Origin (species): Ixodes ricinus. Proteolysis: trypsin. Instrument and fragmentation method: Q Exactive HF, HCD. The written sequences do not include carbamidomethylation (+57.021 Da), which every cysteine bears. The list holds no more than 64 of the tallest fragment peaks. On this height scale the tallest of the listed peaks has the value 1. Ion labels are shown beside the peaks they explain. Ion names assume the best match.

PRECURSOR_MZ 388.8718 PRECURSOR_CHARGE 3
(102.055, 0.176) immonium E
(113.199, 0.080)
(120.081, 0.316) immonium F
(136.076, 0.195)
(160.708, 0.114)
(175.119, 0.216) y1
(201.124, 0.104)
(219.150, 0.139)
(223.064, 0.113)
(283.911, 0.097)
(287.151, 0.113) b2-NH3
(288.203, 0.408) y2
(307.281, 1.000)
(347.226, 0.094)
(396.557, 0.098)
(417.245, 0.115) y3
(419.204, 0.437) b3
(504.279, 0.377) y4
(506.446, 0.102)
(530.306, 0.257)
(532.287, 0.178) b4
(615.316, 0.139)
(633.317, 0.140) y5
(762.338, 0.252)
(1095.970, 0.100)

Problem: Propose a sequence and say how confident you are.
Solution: FRDIESEIR
Estimated probability: 99%
Other candidates: none

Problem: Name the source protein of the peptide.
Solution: EF-hand domain-containing protein (A0A0K8RJF7), residues 414 to 422 (shared; other genes: 1).

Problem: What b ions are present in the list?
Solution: b3 and b4.

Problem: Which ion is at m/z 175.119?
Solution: The ion y1 gives the peak at m/z 175.119; it corresponds to the last residue (R), charge 1+.

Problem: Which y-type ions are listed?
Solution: y1, y2, y3, y4 and y5.